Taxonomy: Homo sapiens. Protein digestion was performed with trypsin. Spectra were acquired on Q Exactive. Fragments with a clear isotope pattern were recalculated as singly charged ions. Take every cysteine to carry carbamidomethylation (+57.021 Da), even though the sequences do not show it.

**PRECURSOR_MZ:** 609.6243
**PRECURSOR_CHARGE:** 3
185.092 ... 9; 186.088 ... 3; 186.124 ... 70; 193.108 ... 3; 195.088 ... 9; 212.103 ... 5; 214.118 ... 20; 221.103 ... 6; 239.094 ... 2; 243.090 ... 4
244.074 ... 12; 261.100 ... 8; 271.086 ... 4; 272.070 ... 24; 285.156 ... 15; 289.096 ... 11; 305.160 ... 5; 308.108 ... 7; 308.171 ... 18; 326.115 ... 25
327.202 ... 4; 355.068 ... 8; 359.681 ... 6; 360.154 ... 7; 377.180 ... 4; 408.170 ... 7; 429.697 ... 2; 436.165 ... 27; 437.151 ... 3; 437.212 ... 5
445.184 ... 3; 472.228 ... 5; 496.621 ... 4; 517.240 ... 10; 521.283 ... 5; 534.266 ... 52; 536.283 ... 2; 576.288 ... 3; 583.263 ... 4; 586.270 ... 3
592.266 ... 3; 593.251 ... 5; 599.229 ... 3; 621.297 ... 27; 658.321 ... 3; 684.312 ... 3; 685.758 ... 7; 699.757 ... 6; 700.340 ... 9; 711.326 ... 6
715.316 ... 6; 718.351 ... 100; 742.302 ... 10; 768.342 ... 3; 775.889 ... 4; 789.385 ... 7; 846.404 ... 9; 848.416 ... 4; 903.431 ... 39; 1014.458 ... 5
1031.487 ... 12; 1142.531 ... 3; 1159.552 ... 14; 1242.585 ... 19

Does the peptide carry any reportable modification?
Yes (oxidation on M6).

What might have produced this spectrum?
* NVLGHM(+15.99)QQGGAPSPFDR, near certain

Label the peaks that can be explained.
185.092 [PS internal]; 186.088 [QG internal]; 186.124 [a2]; 195.088 [GH internal]; 214.118 [b2]; 308.171 [LGH internal]; 327.202 [b3]; 359.681 [y6(2+)]; 360.154 [PFD internal]; 437.212 [y3]; 517.240 [y4-NH3]; 521.283 [b5]; 534.266 [y4]; 621.297 [y5]; 700.340 [y6-H2O]; 718.351 [y6]; 789.385 [y7]; 846.404 [y8]; 903.431 [y9]; 1014.458 [y10-NH3]; 1031.487 [y10]; 1142.531 [y11-NH3]; 1159.552 [y11]; 1242.585 [y12-CH4SO]

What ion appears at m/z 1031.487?
That's y10 at m/z 1031.487, in other words the last 10 residues (QGGAPSPFDR), charge 1+.

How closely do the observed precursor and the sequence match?
The error is -1.0 ppm relative to the theoretical m/z of 609.6249.